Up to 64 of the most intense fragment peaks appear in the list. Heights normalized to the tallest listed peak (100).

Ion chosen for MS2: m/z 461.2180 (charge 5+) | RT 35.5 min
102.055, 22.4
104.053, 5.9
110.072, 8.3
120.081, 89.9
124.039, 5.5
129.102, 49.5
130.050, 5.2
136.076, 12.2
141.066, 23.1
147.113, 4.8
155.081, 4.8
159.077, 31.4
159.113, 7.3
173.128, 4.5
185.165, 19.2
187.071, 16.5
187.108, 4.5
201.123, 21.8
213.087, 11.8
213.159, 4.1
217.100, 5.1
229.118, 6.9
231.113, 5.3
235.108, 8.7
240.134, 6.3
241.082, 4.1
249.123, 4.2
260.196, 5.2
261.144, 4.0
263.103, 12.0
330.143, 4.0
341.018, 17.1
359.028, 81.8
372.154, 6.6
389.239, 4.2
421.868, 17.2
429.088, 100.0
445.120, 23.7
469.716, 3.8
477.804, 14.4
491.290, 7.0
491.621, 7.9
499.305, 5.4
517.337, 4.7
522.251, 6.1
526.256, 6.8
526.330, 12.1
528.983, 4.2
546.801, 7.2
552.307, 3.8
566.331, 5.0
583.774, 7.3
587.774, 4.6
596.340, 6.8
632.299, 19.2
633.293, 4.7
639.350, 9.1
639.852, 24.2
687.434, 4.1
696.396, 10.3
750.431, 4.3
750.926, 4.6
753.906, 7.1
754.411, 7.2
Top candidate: NYKVEEEFPDLSKHNNHMA (confidence 0.60)
Peak assignments: 120.081 -> F immonium | 102.055 -> E immonium | 632.299 -> y11²⁺ | 421.868 -> y11³⁺ | 136.076 -> Y immonium | 110.072 -> H immonium | 583.774 -> y10²⁺ | 526.256 -> y9²⁺ | 104.053 -> M immonium | 469.716 -> y8²⁺

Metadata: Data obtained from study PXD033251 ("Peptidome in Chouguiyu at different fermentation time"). The sample was taken from Siniperca chuatsi. Experimental condition: material: fermented fish (Chouguiyu); treatment: spontaneous fermentation; time: 8 days fermentation; extract: peptide extract (0.01 M HCl, ethanol deproteinised). The peptides went into the measurement without being digested by a protease. Tandem mass spectra were obtained on Q Exactive HF by means of HCD fragmentation.